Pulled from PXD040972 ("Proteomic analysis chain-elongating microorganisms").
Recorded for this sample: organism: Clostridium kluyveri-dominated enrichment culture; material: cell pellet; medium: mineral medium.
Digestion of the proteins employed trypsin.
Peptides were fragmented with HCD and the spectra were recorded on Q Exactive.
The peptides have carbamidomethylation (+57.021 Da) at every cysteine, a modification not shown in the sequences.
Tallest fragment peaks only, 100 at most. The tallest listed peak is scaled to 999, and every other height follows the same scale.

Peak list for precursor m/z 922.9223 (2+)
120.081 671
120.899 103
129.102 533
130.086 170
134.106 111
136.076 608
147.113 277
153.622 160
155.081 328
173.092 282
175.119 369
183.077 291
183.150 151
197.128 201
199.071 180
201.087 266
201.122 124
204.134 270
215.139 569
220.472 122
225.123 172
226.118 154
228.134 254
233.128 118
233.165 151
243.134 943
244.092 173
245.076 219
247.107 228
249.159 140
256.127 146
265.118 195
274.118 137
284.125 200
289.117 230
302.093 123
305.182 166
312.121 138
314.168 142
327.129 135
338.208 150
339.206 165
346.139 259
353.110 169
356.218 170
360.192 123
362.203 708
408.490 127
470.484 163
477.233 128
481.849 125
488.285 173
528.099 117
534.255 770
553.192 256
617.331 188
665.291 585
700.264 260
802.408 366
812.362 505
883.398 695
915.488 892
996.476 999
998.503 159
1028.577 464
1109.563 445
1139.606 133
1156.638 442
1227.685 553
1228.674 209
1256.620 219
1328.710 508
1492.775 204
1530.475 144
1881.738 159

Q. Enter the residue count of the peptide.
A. Peptide length = 18 residues.

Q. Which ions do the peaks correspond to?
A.
| m/z | ion |
|---|---|
| 120.081 | imm. F |
| 129.102 | y1-H2O |
| 130.086 | y1-NH3 |
| 147.113 | y1 |
| 173.092 | a2 |
| 183.077 | b2-H2O |
| 201.087 | b2 |
| 204.134 | y2 |
| 305.182 | y3 |
| 312.121 | b3-H2O |
| 362.203 | y4 |
| 477.233 | y5 |
| 534.255 | y6 |
| 665.291 | y7 |
| 812.362 | y8 |
| 883.398 | y9 |
| 996.476 | y10 |
| 1109.563 | y11 |
| 1256.620 | y12 |

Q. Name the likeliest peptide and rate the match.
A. {"EAEDGSFILAFMGDGTGK": "confident"}

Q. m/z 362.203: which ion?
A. mz=362.203; ion=y4; description=the last 4 residues (GTGK), charge 1+

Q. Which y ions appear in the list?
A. y1, y2, y3, y4, y5, y6, y7, y8, y9, y10, y11 and y12.

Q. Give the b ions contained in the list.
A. b2.